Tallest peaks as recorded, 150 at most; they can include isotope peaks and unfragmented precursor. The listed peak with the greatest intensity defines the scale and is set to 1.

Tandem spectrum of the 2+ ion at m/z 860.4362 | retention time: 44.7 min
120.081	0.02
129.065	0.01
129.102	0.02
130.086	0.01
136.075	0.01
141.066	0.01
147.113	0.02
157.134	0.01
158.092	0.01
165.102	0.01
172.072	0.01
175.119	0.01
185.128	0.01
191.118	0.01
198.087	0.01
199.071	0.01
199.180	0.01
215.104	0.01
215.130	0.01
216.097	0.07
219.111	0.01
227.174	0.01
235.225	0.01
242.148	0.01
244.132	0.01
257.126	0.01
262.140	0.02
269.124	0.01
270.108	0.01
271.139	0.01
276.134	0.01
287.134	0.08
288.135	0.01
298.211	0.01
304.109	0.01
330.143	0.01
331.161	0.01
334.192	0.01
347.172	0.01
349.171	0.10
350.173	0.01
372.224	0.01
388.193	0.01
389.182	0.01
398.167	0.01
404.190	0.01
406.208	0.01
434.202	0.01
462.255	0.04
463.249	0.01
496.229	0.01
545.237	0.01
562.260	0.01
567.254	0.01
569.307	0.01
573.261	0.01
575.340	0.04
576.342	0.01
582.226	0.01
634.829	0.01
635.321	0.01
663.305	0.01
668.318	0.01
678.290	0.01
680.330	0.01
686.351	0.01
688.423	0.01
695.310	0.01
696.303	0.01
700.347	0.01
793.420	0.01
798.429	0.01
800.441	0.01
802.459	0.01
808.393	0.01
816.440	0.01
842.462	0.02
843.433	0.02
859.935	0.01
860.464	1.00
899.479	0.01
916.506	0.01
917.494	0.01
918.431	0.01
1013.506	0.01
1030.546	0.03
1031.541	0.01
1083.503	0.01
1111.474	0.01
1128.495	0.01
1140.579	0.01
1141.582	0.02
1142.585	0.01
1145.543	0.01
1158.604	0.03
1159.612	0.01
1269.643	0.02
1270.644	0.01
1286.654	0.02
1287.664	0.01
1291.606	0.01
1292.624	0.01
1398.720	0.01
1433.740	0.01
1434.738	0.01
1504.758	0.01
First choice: TNAFQQNNNILISDK [0.99]
Formula: C73H118N22O26 | Monoisotopic mass: 1718.8588 Da | Matched intensity: 38% | Neutral mass: 1718.858 Da | Order not fixed by the main ion series: T1-N2
Peak labels: y3 349.171, b3 287.134, b2 216.097, y5 575.340, y4 462.255, y9 1030.546, y10 1158.604, y11 1286.654, y11-NH3 1269.643, y10-NH3 1141.582, y1 147.113, y2 262.140, imm(F) 120.081, y1-H2O 129.102, y9 M+1 1031.541, y12 1433.740, y11 M+1 1287.664, y10 M+1 1159.612, y12 M+1 1434.738, y8 916.506, a4 406.208, y7 802.459, y11-NH3 M+1 1270.644, y3 M+1 350.173, y6 688.423, y10-NH3 M+1 1142.585, y1-NH3 130.086, b3-H2O 269.124, y11-H2O 2+ 634.829, b4 434.202, internal FQ 276.134, y13 1504.758, b5 562.260, internal IL 227.174, internal AFQ 347.172, y5 M+1 576.342, b2-H2O 198.087, b3 M+1 288.135, b10-NH3 1128.495, internal QQ 257.126, b10 1145.543, internal IL-CO 199.180, internal AF 219.111, b2-NH3 199.071, internal AF-CO 191.118, b3-NH3 270.108, b5-NH3 545.237, y8-NH3 899.479, y3-H2O 331.161, y2-H2O 244.132, y11-NH3 2+ 635.321, internal FQQ 404.190

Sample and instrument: The sample is from Maribacter sp. MAR_2009_72. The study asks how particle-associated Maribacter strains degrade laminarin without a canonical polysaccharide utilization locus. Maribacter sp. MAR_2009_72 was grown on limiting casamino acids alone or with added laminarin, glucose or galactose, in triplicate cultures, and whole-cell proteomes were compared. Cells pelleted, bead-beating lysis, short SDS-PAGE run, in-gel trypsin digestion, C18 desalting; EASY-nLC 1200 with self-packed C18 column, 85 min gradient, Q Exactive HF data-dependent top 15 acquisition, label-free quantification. The sample: strain: MAR_2009_72 (DSM 29384); material: cells; medium: HaHa_100V with 0.3 g/L casamino acids; treatment: galactose; dose: 2 g/L; time: harvest at OD600 0.25. Digestion enzyme: trypsin. Acquisition details: instrument Q Exactive HF, fragmentation HCD.